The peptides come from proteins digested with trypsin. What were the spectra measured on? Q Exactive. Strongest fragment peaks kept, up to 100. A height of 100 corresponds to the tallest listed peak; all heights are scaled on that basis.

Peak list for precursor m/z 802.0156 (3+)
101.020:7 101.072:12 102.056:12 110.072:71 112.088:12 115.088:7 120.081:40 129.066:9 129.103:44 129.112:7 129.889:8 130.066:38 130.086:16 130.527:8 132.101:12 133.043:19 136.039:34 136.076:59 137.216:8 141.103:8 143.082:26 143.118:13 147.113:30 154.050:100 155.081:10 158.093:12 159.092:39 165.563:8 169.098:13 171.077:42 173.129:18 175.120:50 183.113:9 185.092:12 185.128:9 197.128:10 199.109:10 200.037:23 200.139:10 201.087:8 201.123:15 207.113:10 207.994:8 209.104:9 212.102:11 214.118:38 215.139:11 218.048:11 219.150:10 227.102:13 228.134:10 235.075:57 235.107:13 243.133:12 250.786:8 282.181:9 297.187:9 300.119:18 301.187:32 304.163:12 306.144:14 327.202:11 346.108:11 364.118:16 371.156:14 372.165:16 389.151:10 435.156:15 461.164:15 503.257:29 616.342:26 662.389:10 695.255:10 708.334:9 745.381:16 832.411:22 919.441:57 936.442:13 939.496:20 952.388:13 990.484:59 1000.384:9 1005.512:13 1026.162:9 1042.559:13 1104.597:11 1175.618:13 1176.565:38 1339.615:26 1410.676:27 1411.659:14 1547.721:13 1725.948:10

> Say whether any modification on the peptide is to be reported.
Yes. Modification list: oxidation on M2 and carbamidomethylation on C6.

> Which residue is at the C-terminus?
Arginine, written R.

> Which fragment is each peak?
y1 at 175.120 | y2 at 304.163 | y4 at 503.257 | y5 at 616.342 | y6 at 745.381 | y7 at 832.411 | y8 at 919.441 | y9 at 990.484 | y10 at 1176.565 | y11 at 1339.615 | y12 at 1410.676 | y13 at 1547.721 | b2 at 235.075 | b3 at 364.118 | b4 at 435.156 | y1-NH3 at 158.093 | b2-CH4SO at 171.077 | b3-CH4SO at 300.119 | b3-H2O at 346.108 | b4-CH4SO at 371.156 | YHA internal at 372.165 | C[Carbamidomethyl]YH internal at 461.164 | imm Q at 101.072 | imm E at 102.056 | imm H at 110.072 | imm R-NH3 at 112.088 | imm R at 129.112 | imm C(cam) at 133.043 | imm Y at 136.076 | imm W at 159.092

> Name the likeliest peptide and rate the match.
SM[Oxidation]EAVC[Carbamidomethyl]YHAYWASSELAQER
Confidence: 99%

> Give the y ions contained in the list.
y1, y2, y4, y5, y6, y7, y8, y9, y10, y11, y12 and y13.

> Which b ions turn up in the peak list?
b2, b3 and b4.

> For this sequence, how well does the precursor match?
With a calculated m/z of 802.0159, the error comes to -0.4 ppm.